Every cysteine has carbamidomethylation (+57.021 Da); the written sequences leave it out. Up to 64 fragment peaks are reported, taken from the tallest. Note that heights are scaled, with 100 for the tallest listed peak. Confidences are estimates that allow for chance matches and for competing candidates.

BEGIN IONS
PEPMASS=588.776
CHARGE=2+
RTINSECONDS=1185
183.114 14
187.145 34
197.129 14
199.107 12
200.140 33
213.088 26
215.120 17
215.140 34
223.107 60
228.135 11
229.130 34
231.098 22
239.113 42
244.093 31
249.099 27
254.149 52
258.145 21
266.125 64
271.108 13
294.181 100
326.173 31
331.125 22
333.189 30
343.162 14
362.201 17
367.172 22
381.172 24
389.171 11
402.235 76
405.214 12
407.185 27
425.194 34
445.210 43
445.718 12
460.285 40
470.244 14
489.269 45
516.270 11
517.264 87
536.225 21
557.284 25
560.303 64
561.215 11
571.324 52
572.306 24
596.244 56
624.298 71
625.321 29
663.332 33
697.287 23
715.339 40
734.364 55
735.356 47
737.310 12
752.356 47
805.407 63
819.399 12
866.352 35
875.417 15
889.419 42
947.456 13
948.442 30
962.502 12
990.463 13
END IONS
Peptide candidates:
1. WTHQSNEFK: 0.99
Modifications: none; Elemental formula: C53H73N15O16; Monoisotopic mass: 1175.5360 Da; Explained intensity: 22%; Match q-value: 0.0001; Neutral mass: 1175.537 Da
What each peak is: 294.181 = y2, 331.125 = SNE internal, 367.172 = THQ internal, 405.214 = y3-H2O, 407.185 = b3-H2O, 425.194 = b3, 445.210 = y7(2+), 536.225 = b4-NH3, 624.298 = y5, 752.356 = y6, 889.419 = y7, 990.463 = y8

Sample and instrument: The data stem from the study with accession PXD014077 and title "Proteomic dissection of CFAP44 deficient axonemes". Sample species: Leishmania mexicana MHOM/GT/2001/U1103. Sample details: strain: MHOM/GT/2001/U1103 Cas9 T7; material: flagellar skeletons (axonemes) of promastigotes; genotype: parental (Cas9 T7); extract: detergent- and salt-insoluble flagellar skeleton fraction. Peptides were produced with trypsin as the protease. Acquired on Q Exactive with HCD.